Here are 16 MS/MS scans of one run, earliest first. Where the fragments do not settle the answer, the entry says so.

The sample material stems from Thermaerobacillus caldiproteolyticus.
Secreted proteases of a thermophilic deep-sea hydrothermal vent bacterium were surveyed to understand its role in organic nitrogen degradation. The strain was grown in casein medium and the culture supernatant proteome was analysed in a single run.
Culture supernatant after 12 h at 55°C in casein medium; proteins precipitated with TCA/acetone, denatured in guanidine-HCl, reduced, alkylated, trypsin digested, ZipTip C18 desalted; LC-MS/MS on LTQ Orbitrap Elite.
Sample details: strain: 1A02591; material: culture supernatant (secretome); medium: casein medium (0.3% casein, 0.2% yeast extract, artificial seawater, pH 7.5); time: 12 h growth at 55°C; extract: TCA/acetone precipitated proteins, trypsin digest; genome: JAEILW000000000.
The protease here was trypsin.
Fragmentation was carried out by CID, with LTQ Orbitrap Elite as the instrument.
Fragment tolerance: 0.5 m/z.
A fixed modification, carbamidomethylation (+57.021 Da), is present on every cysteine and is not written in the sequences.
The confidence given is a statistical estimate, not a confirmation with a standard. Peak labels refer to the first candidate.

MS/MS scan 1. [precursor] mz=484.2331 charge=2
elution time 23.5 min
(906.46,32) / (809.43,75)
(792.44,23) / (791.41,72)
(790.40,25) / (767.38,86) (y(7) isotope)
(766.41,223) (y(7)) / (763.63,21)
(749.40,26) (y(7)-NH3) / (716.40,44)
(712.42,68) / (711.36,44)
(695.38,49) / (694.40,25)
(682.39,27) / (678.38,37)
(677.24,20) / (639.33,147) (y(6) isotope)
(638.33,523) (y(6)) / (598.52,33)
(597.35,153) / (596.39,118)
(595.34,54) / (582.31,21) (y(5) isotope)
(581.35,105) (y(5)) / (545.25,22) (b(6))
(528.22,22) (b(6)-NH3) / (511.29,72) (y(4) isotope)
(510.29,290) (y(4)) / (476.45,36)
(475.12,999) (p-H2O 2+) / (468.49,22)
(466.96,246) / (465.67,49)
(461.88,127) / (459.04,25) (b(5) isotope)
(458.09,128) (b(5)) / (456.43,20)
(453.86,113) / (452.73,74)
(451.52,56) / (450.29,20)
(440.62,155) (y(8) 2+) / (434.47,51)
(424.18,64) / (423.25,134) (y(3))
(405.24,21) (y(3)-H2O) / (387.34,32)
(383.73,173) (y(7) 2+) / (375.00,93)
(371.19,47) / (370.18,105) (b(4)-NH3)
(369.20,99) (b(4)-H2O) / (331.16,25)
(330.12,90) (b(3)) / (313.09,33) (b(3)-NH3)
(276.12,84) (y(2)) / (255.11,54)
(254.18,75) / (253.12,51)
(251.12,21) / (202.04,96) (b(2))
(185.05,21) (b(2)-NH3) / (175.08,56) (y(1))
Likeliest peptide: SNQGASFTR
Chance of being right: 99%
Modified residues: none
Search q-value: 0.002
Organism: Thermaerobacillus caldiproteolyticus

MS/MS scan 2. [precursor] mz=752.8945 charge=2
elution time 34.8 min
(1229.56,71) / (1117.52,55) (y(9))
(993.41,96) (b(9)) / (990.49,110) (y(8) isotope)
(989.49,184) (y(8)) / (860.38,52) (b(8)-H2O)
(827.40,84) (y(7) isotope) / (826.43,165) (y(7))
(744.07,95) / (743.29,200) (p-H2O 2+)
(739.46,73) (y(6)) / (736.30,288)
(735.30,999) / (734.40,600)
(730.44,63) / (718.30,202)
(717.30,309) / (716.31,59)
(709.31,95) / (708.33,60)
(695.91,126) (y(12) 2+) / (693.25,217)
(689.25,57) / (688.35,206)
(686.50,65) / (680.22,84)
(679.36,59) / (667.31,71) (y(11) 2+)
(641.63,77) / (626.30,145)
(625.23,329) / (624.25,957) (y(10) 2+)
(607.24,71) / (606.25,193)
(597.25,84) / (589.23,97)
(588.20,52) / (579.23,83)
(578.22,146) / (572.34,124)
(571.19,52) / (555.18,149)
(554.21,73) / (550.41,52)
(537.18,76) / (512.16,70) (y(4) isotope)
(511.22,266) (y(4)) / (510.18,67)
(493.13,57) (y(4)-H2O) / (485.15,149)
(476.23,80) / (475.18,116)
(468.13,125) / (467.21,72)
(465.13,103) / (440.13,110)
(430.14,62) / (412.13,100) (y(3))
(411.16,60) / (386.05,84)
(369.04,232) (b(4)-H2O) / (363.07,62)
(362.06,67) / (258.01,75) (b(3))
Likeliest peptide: IGSEQYSIDVHKK via the M+1 peak
Chance of being right: 99%
Modified residues: none
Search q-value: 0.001
Organism: Thermaerobacillus caldiproteolyticus

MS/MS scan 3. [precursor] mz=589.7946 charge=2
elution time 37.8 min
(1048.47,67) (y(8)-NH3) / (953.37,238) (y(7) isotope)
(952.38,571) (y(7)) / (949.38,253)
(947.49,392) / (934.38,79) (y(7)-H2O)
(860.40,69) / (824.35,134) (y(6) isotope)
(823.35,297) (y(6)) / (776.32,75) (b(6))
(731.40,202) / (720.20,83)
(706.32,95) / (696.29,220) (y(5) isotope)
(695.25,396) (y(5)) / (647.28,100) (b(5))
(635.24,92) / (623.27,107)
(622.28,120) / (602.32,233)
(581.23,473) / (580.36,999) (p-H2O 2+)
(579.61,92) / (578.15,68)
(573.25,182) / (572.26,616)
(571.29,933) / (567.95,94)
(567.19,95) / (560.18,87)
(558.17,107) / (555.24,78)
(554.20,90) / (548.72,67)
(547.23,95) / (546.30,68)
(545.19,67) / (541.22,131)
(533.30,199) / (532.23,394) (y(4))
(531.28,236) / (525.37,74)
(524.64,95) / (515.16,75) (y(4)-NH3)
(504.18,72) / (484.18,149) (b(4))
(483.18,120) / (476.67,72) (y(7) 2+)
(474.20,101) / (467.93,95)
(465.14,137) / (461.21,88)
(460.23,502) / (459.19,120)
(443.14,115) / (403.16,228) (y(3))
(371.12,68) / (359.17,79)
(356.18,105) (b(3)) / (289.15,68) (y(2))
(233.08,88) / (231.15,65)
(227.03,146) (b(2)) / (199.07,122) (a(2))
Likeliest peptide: ILEQYENNR
Chance of being right: 99%
Modified residues: none
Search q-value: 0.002
Organism: Thermaerobacillus caldiproteolyticus

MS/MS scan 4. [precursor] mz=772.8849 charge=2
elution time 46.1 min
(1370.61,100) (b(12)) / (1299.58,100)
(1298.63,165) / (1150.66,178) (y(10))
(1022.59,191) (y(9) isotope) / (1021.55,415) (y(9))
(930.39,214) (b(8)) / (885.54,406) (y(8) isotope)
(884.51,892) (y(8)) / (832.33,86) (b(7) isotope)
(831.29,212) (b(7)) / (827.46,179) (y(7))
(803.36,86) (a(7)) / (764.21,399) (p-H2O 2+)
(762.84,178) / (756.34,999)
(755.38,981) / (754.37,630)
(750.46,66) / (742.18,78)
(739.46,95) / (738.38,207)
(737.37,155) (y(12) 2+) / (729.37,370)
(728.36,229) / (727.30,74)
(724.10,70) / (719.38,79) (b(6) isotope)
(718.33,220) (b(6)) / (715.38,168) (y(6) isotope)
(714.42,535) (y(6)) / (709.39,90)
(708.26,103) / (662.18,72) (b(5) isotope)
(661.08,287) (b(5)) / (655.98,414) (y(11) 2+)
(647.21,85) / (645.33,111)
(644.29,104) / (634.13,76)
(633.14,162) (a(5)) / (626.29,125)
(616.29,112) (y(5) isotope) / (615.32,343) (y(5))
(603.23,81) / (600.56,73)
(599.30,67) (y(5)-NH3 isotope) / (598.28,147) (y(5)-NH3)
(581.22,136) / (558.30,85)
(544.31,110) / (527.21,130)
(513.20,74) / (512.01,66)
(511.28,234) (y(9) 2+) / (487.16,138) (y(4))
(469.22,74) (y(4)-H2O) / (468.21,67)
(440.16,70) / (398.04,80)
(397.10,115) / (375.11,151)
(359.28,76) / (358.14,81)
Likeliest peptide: AYCEHGIVQQAIR
Chance of being right: 99%
Modified residues: only the fixed ones
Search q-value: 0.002
Organism: Thermaerobacillus caldiproteolyticus

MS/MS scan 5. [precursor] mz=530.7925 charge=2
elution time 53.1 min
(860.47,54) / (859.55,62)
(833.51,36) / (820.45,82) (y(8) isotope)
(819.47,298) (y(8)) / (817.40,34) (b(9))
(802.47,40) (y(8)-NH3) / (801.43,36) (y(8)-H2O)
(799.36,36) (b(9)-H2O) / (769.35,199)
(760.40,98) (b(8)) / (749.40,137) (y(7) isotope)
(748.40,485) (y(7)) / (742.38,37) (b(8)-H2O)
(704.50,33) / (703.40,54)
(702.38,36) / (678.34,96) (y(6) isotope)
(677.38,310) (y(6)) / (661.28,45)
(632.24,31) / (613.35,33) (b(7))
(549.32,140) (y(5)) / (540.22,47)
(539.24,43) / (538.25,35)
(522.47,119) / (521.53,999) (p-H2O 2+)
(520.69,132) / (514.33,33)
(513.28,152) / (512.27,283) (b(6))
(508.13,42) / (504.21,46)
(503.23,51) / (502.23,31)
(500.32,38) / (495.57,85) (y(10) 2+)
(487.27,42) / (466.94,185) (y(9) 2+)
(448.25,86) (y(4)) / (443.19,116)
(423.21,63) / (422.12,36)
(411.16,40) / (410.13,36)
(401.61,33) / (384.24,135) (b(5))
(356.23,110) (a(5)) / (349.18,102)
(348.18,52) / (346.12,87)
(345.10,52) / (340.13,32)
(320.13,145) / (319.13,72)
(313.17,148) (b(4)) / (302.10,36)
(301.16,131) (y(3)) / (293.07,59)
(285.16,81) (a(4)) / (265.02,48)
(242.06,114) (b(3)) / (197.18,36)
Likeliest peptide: AGLAAQTFGPK
Chance of being right: 99%
Modified residues: none
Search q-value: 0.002
Organism: Thermaerobacillus caldiproteolyticus

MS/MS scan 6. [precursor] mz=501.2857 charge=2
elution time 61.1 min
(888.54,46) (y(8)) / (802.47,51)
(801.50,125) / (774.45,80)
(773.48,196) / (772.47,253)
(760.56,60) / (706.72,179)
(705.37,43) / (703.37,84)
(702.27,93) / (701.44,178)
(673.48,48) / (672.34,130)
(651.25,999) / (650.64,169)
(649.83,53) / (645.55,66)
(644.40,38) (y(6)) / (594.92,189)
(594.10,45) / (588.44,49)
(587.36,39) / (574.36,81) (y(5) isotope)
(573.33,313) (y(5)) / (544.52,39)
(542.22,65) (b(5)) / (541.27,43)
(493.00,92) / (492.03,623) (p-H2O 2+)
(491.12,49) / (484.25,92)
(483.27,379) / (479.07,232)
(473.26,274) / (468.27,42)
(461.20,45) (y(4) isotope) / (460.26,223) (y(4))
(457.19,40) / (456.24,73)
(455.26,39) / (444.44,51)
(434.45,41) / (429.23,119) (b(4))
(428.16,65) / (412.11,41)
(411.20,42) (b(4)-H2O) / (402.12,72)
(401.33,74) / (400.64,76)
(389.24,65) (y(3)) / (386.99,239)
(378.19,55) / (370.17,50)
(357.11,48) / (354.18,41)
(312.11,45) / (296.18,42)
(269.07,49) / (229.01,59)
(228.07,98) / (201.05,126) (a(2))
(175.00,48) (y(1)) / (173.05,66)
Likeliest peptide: IDQ(+0.98)ALATLR
Chance of being right: 60%
Runners-up: something unlisted (40%)

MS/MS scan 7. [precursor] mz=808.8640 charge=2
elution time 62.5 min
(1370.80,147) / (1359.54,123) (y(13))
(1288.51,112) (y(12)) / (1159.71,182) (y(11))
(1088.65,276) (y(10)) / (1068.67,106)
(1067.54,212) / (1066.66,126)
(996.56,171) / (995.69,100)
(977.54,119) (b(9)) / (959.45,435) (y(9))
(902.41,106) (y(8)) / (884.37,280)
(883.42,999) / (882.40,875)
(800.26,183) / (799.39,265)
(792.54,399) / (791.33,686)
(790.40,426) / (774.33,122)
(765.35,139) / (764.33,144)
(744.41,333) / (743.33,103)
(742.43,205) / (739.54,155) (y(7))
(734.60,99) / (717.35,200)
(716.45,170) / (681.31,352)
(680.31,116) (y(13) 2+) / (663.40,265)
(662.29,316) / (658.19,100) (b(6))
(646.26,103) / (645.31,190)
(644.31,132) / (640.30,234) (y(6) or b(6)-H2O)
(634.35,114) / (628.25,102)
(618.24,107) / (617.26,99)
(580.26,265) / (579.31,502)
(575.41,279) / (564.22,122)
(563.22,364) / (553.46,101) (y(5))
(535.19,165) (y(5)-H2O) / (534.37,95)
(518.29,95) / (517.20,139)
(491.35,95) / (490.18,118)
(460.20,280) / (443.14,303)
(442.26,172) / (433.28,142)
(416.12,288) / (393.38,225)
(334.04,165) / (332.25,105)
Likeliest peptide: WAAEAEGYVSN(+0.98)GAYK
Chance of being right: 80%
Runners-up: something unlisted (20%)

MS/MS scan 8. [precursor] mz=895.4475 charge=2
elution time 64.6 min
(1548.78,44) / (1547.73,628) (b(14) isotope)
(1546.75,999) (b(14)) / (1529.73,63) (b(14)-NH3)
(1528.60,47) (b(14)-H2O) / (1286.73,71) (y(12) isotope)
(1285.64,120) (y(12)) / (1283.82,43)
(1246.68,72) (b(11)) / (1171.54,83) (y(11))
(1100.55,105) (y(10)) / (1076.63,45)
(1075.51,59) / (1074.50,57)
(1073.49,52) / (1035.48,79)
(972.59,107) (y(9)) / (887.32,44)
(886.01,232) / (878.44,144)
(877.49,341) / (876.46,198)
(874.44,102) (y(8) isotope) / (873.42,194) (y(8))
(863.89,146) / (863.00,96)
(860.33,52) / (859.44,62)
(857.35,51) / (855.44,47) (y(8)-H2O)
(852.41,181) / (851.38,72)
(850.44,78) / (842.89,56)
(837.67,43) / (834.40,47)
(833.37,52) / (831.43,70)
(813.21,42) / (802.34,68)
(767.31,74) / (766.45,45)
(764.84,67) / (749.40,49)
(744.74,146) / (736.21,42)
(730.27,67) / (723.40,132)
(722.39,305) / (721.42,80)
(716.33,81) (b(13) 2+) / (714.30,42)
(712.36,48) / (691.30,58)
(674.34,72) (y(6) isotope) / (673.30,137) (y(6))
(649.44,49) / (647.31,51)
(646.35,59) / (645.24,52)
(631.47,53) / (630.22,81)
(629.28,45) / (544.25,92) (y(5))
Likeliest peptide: MMELNAQVSIEGKN(+0.98)PK
Chance of being right: 98%
Modified residues: deamidation on N14
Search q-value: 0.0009
Organism: Thermaerobacillus caldiproteolyticus

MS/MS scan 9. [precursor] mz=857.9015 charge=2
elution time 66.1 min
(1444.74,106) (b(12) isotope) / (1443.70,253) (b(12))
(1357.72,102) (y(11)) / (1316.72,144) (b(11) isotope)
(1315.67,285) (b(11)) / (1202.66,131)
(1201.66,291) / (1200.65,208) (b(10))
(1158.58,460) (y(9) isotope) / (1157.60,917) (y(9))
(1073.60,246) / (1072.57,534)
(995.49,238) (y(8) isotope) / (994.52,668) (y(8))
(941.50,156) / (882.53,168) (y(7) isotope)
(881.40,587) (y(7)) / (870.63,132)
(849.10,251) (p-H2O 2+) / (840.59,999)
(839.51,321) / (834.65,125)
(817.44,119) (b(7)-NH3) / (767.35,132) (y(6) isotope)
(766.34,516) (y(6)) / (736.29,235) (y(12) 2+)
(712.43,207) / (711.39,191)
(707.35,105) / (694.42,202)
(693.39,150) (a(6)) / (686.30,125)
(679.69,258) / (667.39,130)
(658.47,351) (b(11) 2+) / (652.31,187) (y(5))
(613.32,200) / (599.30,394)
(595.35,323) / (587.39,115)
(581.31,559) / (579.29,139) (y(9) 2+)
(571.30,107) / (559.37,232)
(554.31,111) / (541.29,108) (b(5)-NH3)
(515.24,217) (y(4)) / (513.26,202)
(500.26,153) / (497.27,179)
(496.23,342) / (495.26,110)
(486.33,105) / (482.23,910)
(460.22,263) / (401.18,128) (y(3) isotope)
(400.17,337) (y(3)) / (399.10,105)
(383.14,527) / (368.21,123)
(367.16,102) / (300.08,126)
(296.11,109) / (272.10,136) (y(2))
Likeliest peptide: GWNSLYLN(+0.98)NHDQPR
Chance of being right: 65%
Runners-up: GWNSLYLNN(+0.98)HDQPR (35%)
The site of the modification is ambiguous.
Organism: Thermaerobacillus caldiproteolyticus

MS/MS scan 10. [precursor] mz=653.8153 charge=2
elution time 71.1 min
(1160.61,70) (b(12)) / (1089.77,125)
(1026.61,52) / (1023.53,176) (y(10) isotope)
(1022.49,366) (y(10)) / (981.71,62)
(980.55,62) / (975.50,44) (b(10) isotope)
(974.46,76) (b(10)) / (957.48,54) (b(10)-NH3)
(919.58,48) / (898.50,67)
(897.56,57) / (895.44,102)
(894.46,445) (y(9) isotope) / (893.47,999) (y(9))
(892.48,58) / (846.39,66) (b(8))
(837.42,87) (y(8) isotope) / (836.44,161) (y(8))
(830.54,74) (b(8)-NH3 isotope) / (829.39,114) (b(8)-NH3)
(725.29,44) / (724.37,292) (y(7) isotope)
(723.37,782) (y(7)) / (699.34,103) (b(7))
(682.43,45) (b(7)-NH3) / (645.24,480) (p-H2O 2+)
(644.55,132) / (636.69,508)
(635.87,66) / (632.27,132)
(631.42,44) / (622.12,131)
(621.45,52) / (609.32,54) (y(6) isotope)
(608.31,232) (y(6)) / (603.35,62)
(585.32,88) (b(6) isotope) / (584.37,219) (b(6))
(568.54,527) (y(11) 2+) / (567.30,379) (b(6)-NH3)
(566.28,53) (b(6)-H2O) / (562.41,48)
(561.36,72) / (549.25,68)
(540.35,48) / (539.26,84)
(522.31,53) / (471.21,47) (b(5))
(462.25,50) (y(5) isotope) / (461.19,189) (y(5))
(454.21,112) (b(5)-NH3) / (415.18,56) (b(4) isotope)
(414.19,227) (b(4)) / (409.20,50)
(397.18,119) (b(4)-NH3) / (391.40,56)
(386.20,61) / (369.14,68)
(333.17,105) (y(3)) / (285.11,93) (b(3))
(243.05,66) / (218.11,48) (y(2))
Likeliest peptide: GNLEGIDFGAN(+0.98)AK
Chance of being right: 98%
Modified residues: deamidation on N11
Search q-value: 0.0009
Organism: Thermaerobacillus caldiproteolyticus

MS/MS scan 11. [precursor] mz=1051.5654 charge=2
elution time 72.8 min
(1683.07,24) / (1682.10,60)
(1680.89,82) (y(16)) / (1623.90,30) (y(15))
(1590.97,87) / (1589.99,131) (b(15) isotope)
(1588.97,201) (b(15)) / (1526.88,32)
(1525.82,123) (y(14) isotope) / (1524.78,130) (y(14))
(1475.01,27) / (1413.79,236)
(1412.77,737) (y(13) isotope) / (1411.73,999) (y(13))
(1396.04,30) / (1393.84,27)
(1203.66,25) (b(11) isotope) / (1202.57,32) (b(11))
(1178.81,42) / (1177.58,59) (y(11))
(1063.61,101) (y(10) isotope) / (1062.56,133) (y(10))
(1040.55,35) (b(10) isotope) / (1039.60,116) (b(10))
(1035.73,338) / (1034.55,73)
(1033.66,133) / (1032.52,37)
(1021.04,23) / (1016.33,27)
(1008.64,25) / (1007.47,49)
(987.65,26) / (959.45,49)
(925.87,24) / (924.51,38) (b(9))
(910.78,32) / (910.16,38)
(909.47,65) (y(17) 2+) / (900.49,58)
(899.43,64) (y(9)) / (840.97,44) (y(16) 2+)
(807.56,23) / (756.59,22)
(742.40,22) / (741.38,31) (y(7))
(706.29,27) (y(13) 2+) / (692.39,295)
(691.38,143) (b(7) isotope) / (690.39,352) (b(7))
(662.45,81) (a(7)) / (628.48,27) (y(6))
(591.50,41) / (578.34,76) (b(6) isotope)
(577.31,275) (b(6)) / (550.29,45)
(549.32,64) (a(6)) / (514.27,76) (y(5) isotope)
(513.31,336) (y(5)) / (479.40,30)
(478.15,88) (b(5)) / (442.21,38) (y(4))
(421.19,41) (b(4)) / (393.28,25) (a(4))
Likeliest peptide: AIVHGVIPHDYGTIDAPIGR via the M+1 peak
Chance of being right: 99%
Modified residues: none
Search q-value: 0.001
Organism: Thermaerobacillus caldiproteolyticus

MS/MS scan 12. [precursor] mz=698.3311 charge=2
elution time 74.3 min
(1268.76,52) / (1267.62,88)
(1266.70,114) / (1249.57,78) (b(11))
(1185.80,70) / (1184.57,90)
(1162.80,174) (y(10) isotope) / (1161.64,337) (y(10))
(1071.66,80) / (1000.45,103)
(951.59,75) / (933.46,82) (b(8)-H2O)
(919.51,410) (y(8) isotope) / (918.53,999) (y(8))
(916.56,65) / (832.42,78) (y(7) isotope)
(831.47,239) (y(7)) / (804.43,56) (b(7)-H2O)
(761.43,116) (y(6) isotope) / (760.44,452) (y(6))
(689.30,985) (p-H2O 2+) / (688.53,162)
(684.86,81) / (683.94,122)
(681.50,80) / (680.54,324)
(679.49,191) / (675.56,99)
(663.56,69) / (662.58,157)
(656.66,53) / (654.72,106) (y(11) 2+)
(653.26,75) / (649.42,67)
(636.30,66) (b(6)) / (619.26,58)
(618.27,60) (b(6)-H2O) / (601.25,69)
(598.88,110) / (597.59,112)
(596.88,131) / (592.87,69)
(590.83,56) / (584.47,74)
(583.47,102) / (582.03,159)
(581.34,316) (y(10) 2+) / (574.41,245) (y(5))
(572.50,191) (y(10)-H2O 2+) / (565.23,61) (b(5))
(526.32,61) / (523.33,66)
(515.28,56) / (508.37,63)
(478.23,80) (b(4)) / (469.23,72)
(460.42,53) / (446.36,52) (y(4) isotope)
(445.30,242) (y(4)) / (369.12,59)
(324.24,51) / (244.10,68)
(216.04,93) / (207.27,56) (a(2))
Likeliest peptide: SFN(+0.98)QSAWEGLQK
Chance of being right: 90%
Runners-up: SFNQ(+0.98)SAWEGLQK (10%)
The site of the modification is ambiguous.
Modified residues: deamidation on N3
Organism: Thermaerobacillus caldiproteolyticus

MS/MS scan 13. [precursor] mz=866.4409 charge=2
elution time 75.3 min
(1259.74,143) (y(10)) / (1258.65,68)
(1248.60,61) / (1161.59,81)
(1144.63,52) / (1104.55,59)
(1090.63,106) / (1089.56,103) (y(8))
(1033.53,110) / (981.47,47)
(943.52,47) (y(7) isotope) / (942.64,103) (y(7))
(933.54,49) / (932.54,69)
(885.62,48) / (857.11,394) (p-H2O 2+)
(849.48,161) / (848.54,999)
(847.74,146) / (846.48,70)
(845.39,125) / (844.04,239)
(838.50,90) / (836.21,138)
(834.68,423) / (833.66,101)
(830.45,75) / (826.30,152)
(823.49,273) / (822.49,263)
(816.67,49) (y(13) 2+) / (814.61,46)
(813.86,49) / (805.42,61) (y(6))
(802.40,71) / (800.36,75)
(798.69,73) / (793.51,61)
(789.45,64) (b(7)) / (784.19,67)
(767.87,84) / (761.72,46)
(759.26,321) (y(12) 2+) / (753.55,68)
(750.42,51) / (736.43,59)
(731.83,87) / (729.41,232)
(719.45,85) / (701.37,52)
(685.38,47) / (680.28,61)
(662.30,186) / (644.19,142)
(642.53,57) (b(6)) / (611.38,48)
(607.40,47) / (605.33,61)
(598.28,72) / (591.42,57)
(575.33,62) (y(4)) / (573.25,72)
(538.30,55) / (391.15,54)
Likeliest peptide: VDKEGIFHTEWLEK via the M+1 peak
Chance of being right: 80%
Runners-up: IGVLTSGGDSPGM(+15.99)NAAIR (10%)
The evidence is split between these peptides.

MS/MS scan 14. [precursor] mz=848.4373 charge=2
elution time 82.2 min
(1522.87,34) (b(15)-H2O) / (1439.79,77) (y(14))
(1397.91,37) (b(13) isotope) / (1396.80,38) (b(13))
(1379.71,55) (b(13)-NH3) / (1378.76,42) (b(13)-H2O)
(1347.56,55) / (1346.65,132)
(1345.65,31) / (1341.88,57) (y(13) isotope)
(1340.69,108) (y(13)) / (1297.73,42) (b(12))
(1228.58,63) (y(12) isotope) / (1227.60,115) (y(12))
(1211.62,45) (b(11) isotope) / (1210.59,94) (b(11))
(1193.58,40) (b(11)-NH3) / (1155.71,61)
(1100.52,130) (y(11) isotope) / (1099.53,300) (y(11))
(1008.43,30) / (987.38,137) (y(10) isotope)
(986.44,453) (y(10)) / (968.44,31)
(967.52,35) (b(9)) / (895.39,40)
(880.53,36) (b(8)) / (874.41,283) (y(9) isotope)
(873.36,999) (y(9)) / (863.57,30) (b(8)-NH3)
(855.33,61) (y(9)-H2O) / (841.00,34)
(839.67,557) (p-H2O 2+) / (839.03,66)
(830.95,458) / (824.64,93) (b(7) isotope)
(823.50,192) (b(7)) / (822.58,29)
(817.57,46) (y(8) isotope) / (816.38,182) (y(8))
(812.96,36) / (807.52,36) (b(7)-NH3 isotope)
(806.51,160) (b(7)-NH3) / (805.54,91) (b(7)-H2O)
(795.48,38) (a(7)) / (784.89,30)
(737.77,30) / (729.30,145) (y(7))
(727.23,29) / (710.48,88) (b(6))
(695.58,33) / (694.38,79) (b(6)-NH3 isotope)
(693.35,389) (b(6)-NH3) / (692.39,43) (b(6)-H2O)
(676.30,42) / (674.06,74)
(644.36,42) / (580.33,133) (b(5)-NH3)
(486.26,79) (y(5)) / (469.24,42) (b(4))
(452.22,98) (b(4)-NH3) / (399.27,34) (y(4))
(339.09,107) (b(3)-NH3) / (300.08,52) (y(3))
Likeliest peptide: QQVLQLLGSNESVSGH
Chance of being right: 99%
Modified residues: none
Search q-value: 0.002
Organism: Thermaerobacillus caldiproteolyticus

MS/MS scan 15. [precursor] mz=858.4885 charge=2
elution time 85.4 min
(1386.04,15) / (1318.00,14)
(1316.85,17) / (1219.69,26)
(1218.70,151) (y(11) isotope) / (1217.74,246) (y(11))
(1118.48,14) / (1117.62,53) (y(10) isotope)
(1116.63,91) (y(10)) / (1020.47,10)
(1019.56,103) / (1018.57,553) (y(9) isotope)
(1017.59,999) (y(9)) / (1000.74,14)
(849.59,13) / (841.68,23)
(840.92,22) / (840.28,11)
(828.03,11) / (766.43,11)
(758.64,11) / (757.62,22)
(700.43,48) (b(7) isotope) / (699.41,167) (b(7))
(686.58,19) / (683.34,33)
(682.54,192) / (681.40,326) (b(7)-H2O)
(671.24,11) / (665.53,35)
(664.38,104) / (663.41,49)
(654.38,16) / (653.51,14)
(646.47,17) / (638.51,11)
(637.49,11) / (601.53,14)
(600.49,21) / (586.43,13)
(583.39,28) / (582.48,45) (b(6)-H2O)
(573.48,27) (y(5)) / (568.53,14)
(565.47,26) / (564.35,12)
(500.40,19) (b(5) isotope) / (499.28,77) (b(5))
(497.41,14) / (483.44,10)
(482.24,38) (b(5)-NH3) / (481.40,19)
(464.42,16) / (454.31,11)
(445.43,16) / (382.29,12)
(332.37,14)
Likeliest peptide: ALTNVTVPYALQIANK
Chance of being right: 99%
Modified residues: none
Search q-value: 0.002
Organism: Thermaerobacillus caldiproteolyticus

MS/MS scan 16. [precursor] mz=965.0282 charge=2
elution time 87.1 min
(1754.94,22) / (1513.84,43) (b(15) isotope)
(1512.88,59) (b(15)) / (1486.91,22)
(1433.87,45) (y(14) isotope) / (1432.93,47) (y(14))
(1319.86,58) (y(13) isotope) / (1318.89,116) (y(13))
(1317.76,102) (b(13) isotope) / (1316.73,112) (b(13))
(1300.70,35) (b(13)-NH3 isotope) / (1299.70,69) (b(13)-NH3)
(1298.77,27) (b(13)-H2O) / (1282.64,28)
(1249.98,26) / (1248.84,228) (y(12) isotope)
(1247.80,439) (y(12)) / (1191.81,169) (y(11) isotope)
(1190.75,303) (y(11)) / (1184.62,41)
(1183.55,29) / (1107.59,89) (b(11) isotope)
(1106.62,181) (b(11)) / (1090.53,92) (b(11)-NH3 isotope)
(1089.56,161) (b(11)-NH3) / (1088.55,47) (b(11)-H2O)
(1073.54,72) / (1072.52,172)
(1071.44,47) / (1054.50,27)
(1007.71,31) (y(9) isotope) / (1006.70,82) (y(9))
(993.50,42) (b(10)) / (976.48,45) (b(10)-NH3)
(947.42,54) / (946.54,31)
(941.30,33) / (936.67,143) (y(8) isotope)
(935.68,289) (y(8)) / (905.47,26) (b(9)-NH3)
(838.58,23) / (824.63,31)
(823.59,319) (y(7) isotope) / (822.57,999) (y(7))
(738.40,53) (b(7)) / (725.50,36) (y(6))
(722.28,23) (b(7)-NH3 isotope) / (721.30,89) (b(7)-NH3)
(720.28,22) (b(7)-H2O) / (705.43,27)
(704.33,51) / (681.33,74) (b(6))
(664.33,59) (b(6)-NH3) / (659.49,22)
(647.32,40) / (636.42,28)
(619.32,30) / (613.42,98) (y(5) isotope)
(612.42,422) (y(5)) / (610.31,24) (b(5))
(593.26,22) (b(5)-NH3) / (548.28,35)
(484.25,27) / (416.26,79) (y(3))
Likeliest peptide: AYNFNAGPSALPLPVLQR via the M+1 peak
Chance of being right: 99%
Modified residues: none
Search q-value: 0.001
Organism: Thermaerobacillus caldiproteolyticus